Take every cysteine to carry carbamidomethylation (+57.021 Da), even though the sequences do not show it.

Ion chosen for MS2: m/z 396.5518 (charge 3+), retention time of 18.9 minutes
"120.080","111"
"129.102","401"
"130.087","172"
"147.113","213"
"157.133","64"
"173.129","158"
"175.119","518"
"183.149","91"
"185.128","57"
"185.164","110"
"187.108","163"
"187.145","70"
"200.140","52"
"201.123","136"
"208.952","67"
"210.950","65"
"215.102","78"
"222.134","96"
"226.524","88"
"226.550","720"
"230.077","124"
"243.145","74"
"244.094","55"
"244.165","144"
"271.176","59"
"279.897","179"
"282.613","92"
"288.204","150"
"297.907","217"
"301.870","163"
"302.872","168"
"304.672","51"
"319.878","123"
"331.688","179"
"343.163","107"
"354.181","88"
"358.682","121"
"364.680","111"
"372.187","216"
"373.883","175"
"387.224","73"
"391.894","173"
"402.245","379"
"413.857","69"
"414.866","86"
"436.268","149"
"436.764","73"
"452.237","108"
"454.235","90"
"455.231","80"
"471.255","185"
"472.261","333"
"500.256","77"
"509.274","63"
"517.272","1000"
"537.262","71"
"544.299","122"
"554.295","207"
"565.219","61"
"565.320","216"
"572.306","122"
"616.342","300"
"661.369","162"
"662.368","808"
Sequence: KNEVTVDNIR (0.99)
Mods: none; Chemical formula: C49H86N16O18; Calculated mass: 1186.6306 Da; Error: +2.5 ppm; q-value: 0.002; Precursor neutral mass: 1186.634 Da
Peaks accounted for:
"120.080","111" none
"129.102","401" none
"130.087","172" none
"147.113","213" none
"157.133","64" none
"173.129","158" none
"175.119","518" y1
"183.149","91" none
"185.128","57" none
"185.164","110" none
"187.108","163" none
"187.145","70" none
"200.140","52" none
"201.123","136" none
"208.952","67" none
"210.950","65" none
"215.102","78" none
"222.134","96" none
"226.524","88" none
"226.550","720" none
"230.077","124" none
"243.145","74" b2
"244.094","55" none
"244.165","144" none
"271.176","59" y2-NH3
"279.897","179" none
"282.613","92" none
"288.204","150" y2
"297.907","217" none
"301.870","163" none
"302.872","168" none
"304.672","51" none
"319.878","123" none
"331.688","179" none
"343.163","107" NEV internal
"354.181","88" b3-H2O
"358.682","121" none
"364.680","111" none
"372.187","216" b3
"373.883","175" none
"387.224","73" none
"391.894","173" none
"402.245","379" y3
"413.857","69" none
"414.866","86" none
"436.268","149" none
"436.764","73" none
"452.237","108" none
"454.235","90" b4-NH3
"455.231","80" none
"471.255","185" b4
"472.261","333" none
"500.256","77" none
"509.274","63" none
"517.272","1000" y4
"537.262","71" none
"544.299","122" none
"554.295","207" b5-H2O
"565.219","61" none
"565.320","216" none
"572.306","122" b5
"616.342","300" y5
"661.369","162" none
"662.368","808" none

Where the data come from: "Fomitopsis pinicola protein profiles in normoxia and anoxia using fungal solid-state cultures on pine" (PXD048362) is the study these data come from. Sample source (organism): Fomitopsis pinicola. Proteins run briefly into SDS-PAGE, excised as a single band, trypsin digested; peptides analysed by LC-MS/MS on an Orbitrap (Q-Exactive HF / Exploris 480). The peptides result from digestion with trypsin. Instrument: Orbitrap Exploris 480.